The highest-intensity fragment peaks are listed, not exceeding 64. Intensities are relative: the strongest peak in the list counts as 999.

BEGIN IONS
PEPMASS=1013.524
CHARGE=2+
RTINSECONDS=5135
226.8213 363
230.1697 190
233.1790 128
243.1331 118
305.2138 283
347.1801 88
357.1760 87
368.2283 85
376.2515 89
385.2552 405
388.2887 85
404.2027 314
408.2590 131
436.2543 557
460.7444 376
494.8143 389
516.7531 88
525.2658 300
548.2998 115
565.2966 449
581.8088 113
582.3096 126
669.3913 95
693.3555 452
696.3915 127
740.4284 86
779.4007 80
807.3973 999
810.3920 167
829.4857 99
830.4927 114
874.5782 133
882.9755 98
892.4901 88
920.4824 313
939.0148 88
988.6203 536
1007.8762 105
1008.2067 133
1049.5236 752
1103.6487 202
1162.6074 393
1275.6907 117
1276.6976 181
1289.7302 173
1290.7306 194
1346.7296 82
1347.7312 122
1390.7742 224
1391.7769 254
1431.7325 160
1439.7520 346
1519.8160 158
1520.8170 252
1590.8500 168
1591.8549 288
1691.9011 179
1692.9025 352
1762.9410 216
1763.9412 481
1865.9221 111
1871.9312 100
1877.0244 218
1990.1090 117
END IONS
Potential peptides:
1. (tmtpro)-AGDFDSLFEASMK(tmtpro) (highly likely)
PTMs: a TMTpro tag on the N-terminus and a TMTpro tag on K13 | Calculated monoisotopic mass: 2025.0374 Da | Share of listed intensity explained: 6% | Backbone bonds with an ion: 5 of 12 | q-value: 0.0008 | From protein: Small ribosomal subunit protein bS1 (rpsA, Q6MP05) | Observed mass: 2025.033 Da
Explained peaks: 305.2138 whole tag, 376.2515 b1, 548.2998 b3, 669.3913 y3, 740.4284 y4, 810.3920 b5
Probable co-eluting peptide: (tmtpro)-MEQNLELLATAETWDNGK(tmtpro)PIR (3+), giving 385.2552 y3, 565.2966 b2, 693.3555 b3, 807.3973 b4, 874.5782 y5, 920.4824 b5, 988.6203 y6, 1049.5236 b6, 1103.6487 y7, 1162.6074 b7, 1275.6907 b8, 1289.7302 y8, 1346.7296 b9, 1390.7742 y9, 1519.8160 y10, 1590.8500 y11, 1691.9011 y12, 1762.9410 y13

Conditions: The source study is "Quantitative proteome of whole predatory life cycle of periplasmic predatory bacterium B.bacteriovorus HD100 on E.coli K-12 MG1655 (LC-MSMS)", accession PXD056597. Source organism: Bdellovibrio bacteriovorus HD100. Experimental condition: strain: HD100 and K-12 MG1655; material: cell pellet; genotype: wild type; medium: Ca/HEPES buffer. Proteins were digested with trypsin. Note that the instrument was Orbitrap Fusion Lumos.